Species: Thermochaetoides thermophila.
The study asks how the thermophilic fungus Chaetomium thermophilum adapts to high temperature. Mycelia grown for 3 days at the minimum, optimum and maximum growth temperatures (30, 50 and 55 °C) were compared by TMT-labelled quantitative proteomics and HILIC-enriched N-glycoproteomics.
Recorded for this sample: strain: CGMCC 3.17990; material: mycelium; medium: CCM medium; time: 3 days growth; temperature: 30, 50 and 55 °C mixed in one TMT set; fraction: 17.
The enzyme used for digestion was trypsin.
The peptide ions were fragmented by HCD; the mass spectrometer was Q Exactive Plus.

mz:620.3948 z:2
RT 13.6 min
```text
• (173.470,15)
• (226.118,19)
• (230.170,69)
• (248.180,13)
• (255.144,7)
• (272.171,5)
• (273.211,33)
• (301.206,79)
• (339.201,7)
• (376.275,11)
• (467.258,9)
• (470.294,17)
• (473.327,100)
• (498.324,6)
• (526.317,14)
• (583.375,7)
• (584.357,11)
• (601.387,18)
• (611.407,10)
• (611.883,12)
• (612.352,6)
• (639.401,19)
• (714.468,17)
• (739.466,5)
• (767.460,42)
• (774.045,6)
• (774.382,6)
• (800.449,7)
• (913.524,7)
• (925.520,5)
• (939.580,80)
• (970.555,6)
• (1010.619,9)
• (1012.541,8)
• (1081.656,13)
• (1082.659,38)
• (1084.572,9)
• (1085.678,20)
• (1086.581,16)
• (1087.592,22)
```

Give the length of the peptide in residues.
Residues: 7.

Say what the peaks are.
m/z 376.275: y1
m/z 473.327: y2
m/z 601.387: y3
m/z 714.468: y4
m/z 939.580: y6
m/z 470.294: y6^2+
m/z 301.206: b1
m/z 526.317: b3
m/z 639.401: b4
m/z 767.460: b5
m/z 583.375: y3-18
m/z 584.357: y3-17
m/z 273.211: a1
m/z 498.324: a3
m/z 611.407: a4
m/z 739.466: a5
m/z 611.883: precursor-17^2+
m/z 226.118: PQ internal
m/z 339.201: PQI internal
m/z 467.258: PQIQ internal
m/z 230.170: cleaved tag

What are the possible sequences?
1. [TMT6plex]-APQIQPK[TMT6plex] (99%)

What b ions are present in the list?
b1, b3, b4 and b5.

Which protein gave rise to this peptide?
Uncharacterized protein (CTHT_0053670, G0SBI2, Chaetomium thermophilum), residues 21 to 27.

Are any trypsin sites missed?
None were missed.